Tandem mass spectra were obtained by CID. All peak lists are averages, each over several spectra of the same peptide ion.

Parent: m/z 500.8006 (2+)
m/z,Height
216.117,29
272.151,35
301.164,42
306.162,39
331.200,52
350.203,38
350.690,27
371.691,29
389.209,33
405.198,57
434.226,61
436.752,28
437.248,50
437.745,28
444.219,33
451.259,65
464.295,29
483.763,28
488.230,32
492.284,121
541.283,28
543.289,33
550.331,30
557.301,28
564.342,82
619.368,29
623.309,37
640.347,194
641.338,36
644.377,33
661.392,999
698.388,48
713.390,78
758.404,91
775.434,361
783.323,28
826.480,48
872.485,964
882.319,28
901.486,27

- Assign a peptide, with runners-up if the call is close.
  KPNPIYIR (near certain, 99%)

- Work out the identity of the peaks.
  y3 (451.259), y4 (564.342), y5 (661.392), y5^2 (331.200), y6 (775.434), y7 (872.485), y7^2 (436.752), b4 (437.248), b5 (550.331), b6 (713.390), b7 (826.480), y5-17 (644.377), y6-17 (758.404), parent-17^2 (492.284)

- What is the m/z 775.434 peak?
  Peak at m/z 775.434, assigned y6: the last 6 residues (NPIYIR), charge 1+.

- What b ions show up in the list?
  b4, b5, b6 and b7.